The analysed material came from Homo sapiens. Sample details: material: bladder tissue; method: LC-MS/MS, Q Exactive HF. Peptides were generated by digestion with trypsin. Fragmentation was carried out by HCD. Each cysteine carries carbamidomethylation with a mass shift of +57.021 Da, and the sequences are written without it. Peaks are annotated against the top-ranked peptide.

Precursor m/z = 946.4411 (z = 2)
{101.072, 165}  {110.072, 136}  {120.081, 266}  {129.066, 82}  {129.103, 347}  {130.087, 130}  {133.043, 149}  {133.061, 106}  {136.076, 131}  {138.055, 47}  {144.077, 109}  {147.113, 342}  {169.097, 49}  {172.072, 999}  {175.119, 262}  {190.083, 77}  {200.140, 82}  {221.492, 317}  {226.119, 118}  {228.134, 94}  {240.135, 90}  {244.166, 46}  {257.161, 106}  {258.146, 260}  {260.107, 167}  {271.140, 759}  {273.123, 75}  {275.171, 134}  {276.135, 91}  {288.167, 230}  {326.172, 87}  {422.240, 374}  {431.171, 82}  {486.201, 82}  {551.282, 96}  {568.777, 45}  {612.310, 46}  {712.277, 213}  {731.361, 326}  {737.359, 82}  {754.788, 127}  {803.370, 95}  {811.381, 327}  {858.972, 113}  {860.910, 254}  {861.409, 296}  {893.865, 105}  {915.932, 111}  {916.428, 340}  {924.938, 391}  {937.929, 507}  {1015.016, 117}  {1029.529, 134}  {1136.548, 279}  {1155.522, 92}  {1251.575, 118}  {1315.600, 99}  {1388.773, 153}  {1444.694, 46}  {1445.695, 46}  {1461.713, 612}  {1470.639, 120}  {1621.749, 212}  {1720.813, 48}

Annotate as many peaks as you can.
101.072 is immonium Q | 120.081 is immonium F | 129.103 is y1-H2O | 130.087 is y1-NH3 | 133.043 is immonium C(cam) | 144.077 is a1 | 147.113 is y1 | 172.072 is b1 | 257.161 is y2-H2O | 258.146 is y2-NH3 | 260.107 is int(VC) | 271.140 is b2 | 275.171 is y2 | 276.135 is int(FQ) | 326.172 is int(PLD) | 422.240 is y3 | 431.171 is b3 | 486.201 is int(CPLD) | 551.282 is y4 | 568.777 is y8++ | 731.361 is y11++ | 737.359 is y5 | 811.381 is y12++ | 860.910 is y13++ | 861.409 is y13++ 13C | 937.929 is precursor-NH3++ | 1136.548 is y8 | 1155.522 is b9 | 1251.575 is y9 | 1444.694 is y11-NH3 | 1445.695 is y11-NH3 13C | 1461.713 is y11 | 1470.639 is b11 | 1621.749 is y12 | 1720.813 is y13

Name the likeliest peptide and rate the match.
{"(+43.01)-QVCPLDNREWEFQK": "very high"}

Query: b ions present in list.
b1, b2, b3, b9 and b11.

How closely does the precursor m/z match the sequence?
The mass error is -0.3 ppm, as the calculated m/z is 946.4414.

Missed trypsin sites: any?
1, namely after R8.

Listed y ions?
y1, y2, y3, y4, y5, y8, y9, y11, y12 and y13.